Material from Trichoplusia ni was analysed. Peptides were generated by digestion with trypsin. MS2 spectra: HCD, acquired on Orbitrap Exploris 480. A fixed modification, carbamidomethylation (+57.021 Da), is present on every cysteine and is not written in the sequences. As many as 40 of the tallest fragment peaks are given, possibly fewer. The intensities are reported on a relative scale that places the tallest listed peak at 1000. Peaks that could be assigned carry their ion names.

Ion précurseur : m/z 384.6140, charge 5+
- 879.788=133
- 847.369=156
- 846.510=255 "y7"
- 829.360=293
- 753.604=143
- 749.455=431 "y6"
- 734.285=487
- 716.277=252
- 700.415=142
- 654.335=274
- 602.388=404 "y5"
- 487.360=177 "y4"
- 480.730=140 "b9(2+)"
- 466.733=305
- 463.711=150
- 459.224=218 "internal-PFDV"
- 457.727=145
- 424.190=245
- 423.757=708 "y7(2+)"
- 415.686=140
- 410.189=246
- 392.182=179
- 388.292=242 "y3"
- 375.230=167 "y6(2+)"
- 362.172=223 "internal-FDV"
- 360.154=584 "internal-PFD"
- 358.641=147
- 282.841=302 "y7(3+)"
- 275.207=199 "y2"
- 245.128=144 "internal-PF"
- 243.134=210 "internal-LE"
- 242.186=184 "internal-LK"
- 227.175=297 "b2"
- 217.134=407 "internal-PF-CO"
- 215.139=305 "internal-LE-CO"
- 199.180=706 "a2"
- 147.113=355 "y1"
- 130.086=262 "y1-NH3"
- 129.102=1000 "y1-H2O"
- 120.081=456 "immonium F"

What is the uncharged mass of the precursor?
The m/z less the proton mass (1.00728), all multiplied by 5, is 1918.034 Da.

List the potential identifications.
{"ILEADHHGSIPFDVLKK": "99%"}

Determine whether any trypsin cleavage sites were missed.
Yes: after K16 (1 in all).

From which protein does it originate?
Beta-galactosidase (LOC113504558, A0A7E5WQU6), residues 1540 to 1556 (shared; other genes: 1).